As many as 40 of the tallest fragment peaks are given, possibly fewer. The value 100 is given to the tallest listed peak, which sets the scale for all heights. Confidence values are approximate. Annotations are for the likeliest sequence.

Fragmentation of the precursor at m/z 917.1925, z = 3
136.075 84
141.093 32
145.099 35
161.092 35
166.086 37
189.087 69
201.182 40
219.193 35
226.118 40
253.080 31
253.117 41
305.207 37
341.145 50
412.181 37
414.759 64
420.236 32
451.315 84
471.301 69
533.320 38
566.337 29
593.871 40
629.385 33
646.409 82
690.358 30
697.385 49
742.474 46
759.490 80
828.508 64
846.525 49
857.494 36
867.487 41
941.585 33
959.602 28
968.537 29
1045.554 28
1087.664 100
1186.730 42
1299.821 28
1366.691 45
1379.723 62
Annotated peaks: y1 451.315 | y2 566.337 | y3 697.385 | y5 867.487 | y6 968.537 | y10 1379.723 | y10²⁺ 690.358 | b1 420.236 | b2 533.320 | b3 646.409 | b4 759.490 | b5 846.525 | b6 959.602 | b7 1087.664 | b8 1186.730 | b9 1299.821 | b5-H2O 828.508 | b6-H2O 941.585 | int PQ 226.118 | int PQD 341.145 | int APQD 412.181
Peptide call: (+304.21)-DLILSLQVLAPQDATGLMDK(+304.21) (0.99)
Modifications: an iTRAQ 8-plex tag on the N-terminus and an iTRAQ 8-plex tag on K20
Chemical formula: C108[13C]14H209N29[15N]2O37S
Precursor error: -0.0 ppm
Cleavages seen: 15 of 19
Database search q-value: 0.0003
From protein: Fatty-acid amide hydrolase 2 (C7M84_015489, A0A3R7SM14)
Taxon: Penaeus vannamei
Neutral mass: 2748.556 Da
Residues whose order the peaks leave open: P11-A14, G16-L17

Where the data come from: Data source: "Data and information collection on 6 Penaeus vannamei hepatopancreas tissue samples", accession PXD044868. Species sampled: Penaeus vannamei. The protease used was trypsin. The mass spectrometer was Q Exactive HF.